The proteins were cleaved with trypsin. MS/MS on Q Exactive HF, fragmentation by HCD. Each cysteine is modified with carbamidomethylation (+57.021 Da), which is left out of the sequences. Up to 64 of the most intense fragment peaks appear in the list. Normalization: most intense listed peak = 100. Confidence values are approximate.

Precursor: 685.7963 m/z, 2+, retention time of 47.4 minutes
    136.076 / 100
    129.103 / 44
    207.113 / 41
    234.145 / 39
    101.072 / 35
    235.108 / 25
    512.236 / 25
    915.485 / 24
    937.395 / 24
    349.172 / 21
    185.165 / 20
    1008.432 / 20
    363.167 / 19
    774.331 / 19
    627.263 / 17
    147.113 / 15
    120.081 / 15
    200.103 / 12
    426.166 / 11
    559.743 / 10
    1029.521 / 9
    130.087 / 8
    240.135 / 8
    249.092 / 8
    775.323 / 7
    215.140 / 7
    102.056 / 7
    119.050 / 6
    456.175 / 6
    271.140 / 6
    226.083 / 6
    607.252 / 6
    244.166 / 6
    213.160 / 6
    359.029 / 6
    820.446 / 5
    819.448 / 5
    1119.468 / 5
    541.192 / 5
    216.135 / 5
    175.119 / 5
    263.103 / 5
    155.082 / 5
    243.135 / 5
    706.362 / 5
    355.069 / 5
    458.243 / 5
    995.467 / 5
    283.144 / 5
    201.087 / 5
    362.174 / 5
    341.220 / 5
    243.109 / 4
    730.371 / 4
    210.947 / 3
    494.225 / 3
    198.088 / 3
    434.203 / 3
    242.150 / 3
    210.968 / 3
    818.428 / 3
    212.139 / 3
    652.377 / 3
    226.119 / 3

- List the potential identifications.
  YAQAYFDYDSK
Estimated confidence: 99%

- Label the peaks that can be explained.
  136.076 immonium Y, 129.103 y_1-H2O+, 207.113 a_2+, 234.145 y_2+, 101.072 immonium Q, 235.108 b_2+, 512.236 y_4+, 937.395 y_7+, 349.172 y_3+, 1008.432 y_8+, 363.167 b_3+, 774.331 y_6+, 627.263 y_5+, 147.113 y_1+, 120.081 immonium F, 200.103 int. AQ, 426.166 int. YFD, 559.743 y_9-H2O++, 130.087 y_1-NH3+, 271.140 int. AQA, 1119.468 y_9-NH3+, 541.192 int. FDYD, 216.135 y_2-H2O+, 263.103 int. FD, 494.225 y_4-H2O+, 434.203 b_4+

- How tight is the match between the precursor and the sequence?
  Calc. m/z 685.7986, error -3.4 ppm.

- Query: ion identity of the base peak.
  Assignment for m/z 136.076: immonium Y, i.e. the immonium ion of tyrosine.

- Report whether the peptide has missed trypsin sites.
  No missed cleavages.

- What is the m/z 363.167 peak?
  m/z: 363.167 | Ion: b_3+ | Description: the first 3 residues (YAQ), charge 1+